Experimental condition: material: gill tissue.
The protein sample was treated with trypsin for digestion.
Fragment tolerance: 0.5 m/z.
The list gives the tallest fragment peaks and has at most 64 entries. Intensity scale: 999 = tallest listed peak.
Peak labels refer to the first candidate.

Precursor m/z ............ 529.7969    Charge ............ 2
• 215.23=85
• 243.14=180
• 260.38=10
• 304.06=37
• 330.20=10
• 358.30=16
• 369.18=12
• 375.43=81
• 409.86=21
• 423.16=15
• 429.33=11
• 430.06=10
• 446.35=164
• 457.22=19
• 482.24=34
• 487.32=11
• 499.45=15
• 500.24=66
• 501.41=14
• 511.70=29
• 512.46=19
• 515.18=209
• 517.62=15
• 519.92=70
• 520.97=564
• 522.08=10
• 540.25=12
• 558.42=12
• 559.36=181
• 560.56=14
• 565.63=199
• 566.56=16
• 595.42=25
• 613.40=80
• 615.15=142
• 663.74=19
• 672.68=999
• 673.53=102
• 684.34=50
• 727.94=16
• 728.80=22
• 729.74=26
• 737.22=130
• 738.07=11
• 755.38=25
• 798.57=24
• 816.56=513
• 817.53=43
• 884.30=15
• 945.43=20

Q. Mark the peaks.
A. y_2+ 304.06, y_3+ 375.43, y_4+ 446.35, y_5+ 559.36, y_6+ 672.68, y_8+ 816.56, y_9+ 945.43, b_2+ 243.14, b_5+ 500.24, b_6+ 613.40, b_7+ 684.34, b_8+ 755.38, y_8-H2O+ 798.57, b_5-H2O+ 482.24, b_6-H2O+ 595.42, a_2+ 215.23, parent-H2O++ 520.97, b_5+ isotope 501.41, y_5+ isotope 560.56, y_6+ isotope 673.53, y_8+ isotope 817.53

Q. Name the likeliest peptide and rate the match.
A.
1. IESGLIAAER [99%]

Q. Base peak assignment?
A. The ion observed at m/z 672.68 is y_6+. It represents the last 6 residues (LIAAER), charge 1+.